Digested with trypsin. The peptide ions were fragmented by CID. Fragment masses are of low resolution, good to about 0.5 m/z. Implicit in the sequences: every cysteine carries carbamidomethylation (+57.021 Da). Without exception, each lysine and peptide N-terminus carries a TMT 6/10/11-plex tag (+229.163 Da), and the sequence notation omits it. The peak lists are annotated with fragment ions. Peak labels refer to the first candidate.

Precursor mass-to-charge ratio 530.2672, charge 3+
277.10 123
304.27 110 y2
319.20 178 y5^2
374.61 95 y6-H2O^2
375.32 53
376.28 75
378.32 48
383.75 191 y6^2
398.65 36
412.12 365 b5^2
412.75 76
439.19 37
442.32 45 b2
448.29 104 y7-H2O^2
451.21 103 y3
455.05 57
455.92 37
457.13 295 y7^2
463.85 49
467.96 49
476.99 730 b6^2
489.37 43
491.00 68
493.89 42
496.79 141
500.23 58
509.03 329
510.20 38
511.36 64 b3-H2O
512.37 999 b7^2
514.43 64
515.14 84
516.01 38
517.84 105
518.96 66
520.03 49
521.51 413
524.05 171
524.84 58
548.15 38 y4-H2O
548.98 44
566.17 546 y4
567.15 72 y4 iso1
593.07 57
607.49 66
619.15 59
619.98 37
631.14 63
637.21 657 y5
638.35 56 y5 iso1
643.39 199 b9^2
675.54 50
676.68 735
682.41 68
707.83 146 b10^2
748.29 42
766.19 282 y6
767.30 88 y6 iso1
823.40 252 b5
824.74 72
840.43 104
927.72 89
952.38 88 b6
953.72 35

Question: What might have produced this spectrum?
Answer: VLSFFEADM[+15.9949]ER 0.99

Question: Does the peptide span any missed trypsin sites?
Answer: None were missed.

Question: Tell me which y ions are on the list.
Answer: y2, y3, y4, y5, y6 and y7.

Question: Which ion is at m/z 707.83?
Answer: At m/z 707.83: b10^2, corresponding to the first 10 residues (VLSFFEADME), charge 2+.